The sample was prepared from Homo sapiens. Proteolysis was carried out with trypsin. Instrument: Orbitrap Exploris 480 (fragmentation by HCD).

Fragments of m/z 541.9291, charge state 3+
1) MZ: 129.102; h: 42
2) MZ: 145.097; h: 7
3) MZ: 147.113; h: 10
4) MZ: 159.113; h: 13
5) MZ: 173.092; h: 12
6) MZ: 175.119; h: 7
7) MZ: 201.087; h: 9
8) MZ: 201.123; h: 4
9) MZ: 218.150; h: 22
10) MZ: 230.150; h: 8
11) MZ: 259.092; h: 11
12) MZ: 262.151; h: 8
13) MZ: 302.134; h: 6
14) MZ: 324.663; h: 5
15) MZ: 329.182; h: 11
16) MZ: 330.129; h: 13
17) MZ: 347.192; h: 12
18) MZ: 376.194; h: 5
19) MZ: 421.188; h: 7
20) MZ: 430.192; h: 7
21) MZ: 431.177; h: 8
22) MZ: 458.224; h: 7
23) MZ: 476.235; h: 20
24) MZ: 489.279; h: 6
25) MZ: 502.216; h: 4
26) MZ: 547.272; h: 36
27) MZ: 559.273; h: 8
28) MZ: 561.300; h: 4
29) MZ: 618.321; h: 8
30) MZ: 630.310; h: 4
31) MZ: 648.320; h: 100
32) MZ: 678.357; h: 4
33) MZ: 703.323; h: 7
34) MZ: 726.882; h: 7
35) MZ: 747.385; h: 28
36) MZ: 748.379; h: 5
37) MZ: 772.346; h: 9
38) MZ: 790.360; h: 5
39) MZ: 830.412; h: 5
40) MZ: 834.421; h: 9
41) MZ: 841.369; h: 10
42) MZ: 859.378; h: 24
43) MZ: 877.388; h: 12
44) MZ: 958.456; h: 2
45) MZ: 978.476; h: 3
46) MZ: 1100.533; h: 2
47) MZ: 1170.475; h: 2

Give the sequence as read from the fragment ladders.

A neutral mass of 1622.765 Da follows from the precursor at m/z 541.9291 with charge 3+.

y ladder as read from the C-terminus, with water plus a proton (19.018) as the base:
y1 147.113: +128.095 = K
y2 218.150: +71.037 = A
y3 347.192: +129.042 = E
y4 476.235: +129.043 = E
y5 547.272: +71.037 = A
y6 648.320: +101.048 = T
y7 747.385: +99.065 = V
y8 834.421: +87.036 = S
y10 978.476: +144.055 = a gap that could be G + S
Step from the final y ion to the whole peptide (MH+): 645.30 = a gap of unknown composition

b-ion series, N-terminus onward, starting at 1.007 (a proton):
b2 230.150: +229.143 = a gap that could be K + T
b ion 559.273: +329.123 = a gap of unknown composition
b ion 703.323: +144.050 = a gap that could be G + S
b ion 790.360: +87.037 = S
b ion 877.388: +87.028 = S

The complement of y 978.476 lies 87.03 from b 559.273: S
The complement of y 978.476 lies 57.02 from b 703.323: G

These steps get as far as [gap 229.143][gap 329.123]SGSSVTAEEAK, leaving the gaps open.

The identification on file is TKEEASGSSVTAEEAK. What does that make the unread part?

TK accounts for the 229.143 gap (calc. 229.143).
EEA accounts for the 329.123 gap (calc. 329.122).
Total: 1622.764 Da calculated, 1622.765 Da from the precursor.

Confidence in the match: confident
Labelled peaks: 648.320 [y6], 129.102 [y1-H2O], 547.272 [y5], 747.385 [y7], 859.378 [b9-H2O], 218.150 [y2], 476.235 [y4], 330.129 [EEA internal], 877.388 [b9], 347.192 [y3], 173.092 [TA internal], 259.092 [EE internal], 329.182 [y3-H2O], 147.113 [y1], 201.087 [EA internal], 772.346 [b8-H2O], 834.421 [y8], 230.150 [b2], 431.177 [TAEE internal], 559.273 [b5], 458.224 [y4-H2O], 430.192 [b9-H2O^2], 145.097 [TA-CO internal], 703.323 [b7], 302.134 [TAE internal], 324.663 [y6^2], 790.360 [b8], 201.123 [y2-NH3], 630.310 [y6-H2O], 978.476 [y10], 958.456 [b10-H2O]